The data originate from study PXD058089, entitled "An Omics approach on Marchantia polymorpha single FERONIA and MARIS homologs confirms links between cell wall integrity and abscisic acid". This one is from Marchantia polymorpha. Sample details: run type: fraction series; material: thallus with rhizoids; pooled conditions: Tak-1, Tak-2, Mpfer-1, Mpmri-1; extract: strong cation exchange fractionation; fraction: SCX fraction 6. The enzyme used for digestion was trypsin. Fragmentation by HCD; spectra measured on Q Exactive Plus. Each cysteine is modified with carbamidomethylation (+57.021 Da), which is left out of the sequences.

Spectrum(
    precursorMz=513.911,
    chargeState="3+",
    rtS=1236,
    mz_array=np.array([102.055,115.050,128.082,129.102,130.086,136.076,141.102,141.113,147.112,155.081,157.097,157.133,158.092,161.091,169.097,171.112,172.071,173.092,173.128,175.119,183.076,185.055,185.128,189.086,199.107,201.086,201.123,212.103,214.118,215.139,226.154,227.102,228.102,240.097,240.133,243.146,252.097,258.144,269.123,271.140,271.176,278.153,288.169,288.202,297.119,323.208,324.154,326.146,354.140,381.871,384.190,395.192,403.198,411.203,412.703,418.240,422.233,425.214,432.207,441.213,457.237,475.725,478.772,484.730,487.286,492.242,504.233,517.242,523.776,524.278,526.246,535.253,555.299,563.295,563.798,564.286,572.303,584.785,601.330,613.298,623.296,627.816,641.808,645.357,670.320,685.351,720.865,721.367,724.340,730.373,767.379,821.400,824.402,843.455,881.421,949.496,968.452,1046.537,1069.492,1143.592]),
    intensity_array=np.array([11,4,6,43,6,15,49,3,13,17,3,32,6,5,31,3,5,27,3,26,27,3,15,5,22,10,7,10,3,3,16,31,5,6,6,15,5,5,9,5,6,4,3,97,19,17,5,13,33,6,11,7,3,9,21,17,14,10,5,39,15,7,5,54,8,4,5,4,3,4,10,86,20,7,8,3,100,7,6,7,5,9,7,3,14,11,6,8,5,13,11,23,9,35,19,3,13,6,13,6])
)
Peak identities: y1+ at 175.12 | y4+ at 418.24 | y5+ at 555.30 | y5++ at 278.15 | y6+ at 670.32 | y7+ at 767.38 | y7++ at 384.19 | y8+ at 824.40 | y8++ at 412.70 | y9+ at 881.42 | y9++ at 441.21 | y10+ at 968.45 | y10++ at 484.73 | y11+ at 1069.49 | y11++ at 535.25 | y12++ at 584.79 | y13++ at 613.30 | y14++ at 641.81 | b2+ at 201.09 | y1-NH3+ at 158.09 | y9-H2O++ at 432.21 | y10-H2O++ at 475.73 | y11-H2O++ at 526.25 | b2-H2O+ at 183.08 | b3-H2O+ at 240.10 | b4-H2O+ at 297.12 | b5-H2O+ at 354.14 | a1+ at 102.06 | a2+ at 173.09 | GGG internal at 172.07 | GGP internal at 212.10 | GGV internal at 214.12 | GVT-H2O internal at 240.13 | GVT internal at 258.14 | GGGV internal at 271.14
Candidates:
1. EAGGGVTSGGPDHGSVR, probability 99%
PTMs: none
Monoisotopic mass: 1538.7073 Da
Matched intensity: 40%
Backbone bonds with an ion: 13 of 16
Residues the ladder does not order: E1-A2, G14-V16